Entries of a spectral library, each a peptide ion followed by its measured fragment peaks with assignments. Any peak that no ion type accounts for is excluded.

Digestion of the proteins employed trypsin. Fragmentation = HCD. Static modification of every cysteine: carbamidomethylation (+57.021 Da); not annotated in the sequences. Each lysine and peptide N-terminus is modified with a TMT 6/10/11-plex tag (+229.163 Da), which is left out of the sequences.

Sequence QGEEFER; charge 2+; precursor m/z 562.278
120.0800 659 imm. F
158.0912 205 y1-NH3
175.1177 874 y1
187.0697 128 internal GE
230.1688 999 cleaved tag
330.2319 215 a1
358.2253 133 b1
415.2500 97 b2
451.2274 123 y3
516.2942 138 a3
544.2864 139 b3
580.2682 109 y4
645.3357 268 a4
673.3293 523 b4
766.3311 127 y6
Match probability: 98%

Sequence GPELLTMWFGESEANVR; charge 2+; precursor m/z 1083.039
120.0798 239 imm. F
158.0911 68 y1-NH3
159.0905 212 imm. W
175.1176 331 y1
227.1012 115 internal PE
230.1687 999 cleaved tag
259.1949 100 a1
287.1898 231 b1
340.1838 77 internal PEL
371.2015 77 y3-NH3
459.2637 255 y4
485.2886 183 a3
513.2831 537 b3
598.3711 208 a4
626.3661 484 b4
675.3363 229 y6
711.4552 116 a5
739.4493 319 b5
822.4847 135 b6-H2O
840.4958 309 b6
861.3951 127 y8
943.5400 74 a7
953.5256 110 b7-H2O
971.5347 342 b7
1008.4648 168 y9
1129.6200 90 a8
1157.6150 140 b8
1194.5438 195 y10
1304.6808 64 b9
1325.5836 204 y11
1426.6298 281 y12
1539.7112 199 y13
1652.7981 132 y14
1878.8923 133 y16
Match probability: 99%

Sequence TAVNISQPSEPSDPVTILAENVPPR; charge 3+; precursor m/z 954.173
157.0959 100 internal PS-CO
167.0803 252 internal PS-H2O
169.1322 188 internal PV-CO
175.1176 385 y1
185.0907 167 internal PS
197.1272 90 internal PV
230.1688 511 cleaved tag
280.1638 132 internal PVT-H2O
282.1065 97 internal PSD-H2O
296.1222 210 internal PSE-H2O
298.1743 100 internal PVT
300.1169 246 internal PSD
314.1326 138 internal PSE
331.2157 117 b1
352.1957 217 y3-NH3
369.2221 426 y3
402.2523 323 b2
473.3253 72 a3
501.3197 398 b3
582.3315 102 y5
613.2426 64 internal PSEPSD
615.3616 999 b4
700.4503 130 a5
711.3724 95 y6
728.4445 406 b5
782.4088 241 y7
797.4654 236 b6-H2O
815.4760 339 b6
895.4920 328 y8
915.5384 138 a7
925.5227 232 b7-H2O
943.5333 414 b7
1008.5757 150 y9
1109.6217 293 y10
1208.6920 68 y11
1256.6588 84 b10
1305.7424 649 y12
1604.8517 215 y15
Match probability: 99%

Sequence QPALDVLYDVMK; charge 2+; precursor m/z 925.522
136.0746 446 imm. Y
230.1687 999 cleaved tag
330.2315 269 a1
358.2265 317 b1
376.2732 505 y1
397.2056 126 internal PALD
507.3132 142 y2
526.3141 73 b3
606.3799 167 y3
721.4061 71 y4
754.4229 198 b5
853.4908 77 b6
884.4674 113 y5
997.5506 64 y6
1244.6619 85 b9
1492.8140 86 y11
Match probability: 99%